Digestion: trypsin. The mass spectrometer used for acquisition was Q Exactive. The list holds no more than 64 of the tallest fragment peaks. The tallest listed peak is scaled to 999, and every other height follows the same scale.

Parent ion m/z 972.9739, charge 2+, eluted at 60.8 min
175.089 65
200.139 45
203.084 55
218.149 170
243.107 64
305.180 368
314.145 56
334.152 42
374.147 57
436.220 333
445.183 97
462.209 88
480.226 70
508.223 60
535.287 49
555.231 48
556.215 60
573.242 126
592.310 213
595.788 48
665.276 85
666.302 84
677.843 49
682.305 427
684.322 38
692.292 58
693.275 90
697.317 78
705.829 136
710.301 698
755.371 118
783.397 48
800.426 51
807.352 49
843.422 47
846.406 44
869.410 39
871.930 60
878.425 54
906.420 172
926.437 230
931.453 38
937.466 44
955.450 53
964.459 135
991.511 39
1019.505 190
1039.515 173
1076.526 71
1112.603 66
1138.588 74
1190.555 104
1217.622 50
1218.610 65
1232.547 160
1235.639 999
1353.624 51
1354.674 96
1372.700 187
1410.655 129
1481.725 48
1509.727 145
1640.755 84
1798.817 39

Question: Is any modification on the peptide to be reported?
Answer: No modification to report.

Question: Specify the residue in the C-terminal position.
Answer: K, that is, lysine.

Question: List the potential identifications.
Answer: AMGGQQHPVLGNYGVMSAK
Match confidence: 99%

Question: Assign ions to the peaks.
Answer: {"175.089": "a2", "200.139": "y2-H2O", "203.084": "b2", "218.149": "y2", "243.107": "int(GGQ)", "305.180": "y3", "314.145": "int(GQQ)", "374.147": "int(MGGQ)", "436.220": "y4", "445.183": "b5", "535.287": "y5", "555.231": "b6-H2O", "556.215": "b6-NH3", "573.242": "b6", "592.310": "y6", "595.788": "b12 2+", "677.843": "y13-H2O 2+", "682.305": "a7", "692.292": "b7-H2O", "693.275": "b7-NH3", "697.317": "b14-NH3 2+", "705.829": "b14 2+", "710.301": "b7", "755.371": "y7", "807.352": "b8", "843.422": "y16 2+", "869.410": "y8", "871.930": "y17 2+", "878.425": "a9", "906.420": "b9", "926.437": "y9", "964.459": "precursor-NH3 2+", "991.511": "a10", "1019.505": "b10", "1039.515": "y10", "1076.526": "b11", "1138.588": "y11", "1217.622": "y12-H2O", "1218.610": "y12-NH3", "1235.639": "y12", "1353.624": "b13", "1372.700": "y13", "1410.655": "b14", "1481.725": "a15", "1509.727": "b15", "1640.755": "b16", "1798.817": "b18"}

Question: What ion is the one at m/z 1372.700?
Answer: The ion y13 accounts for m/z 1372.700: the last 13 residues (HPVLGNYGVMSAK), charge 1+.

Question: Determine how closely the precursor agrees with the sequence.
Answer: Computed m/z 972.9746, giving -0.7 ppm error.

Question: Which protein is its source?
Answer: Cytochrome ubiquinol oxidase subunit I (NITMOv2_3643, A0A0K2GGF2, Nitrospira moscoviensis), residues 411 to 429; it is shared, with other genes numbering 2.

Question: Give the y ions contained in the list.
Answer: y2, y3, y4, y5, y6, y7, y8, y9, y10, y11, y12, y13, y16 and y17.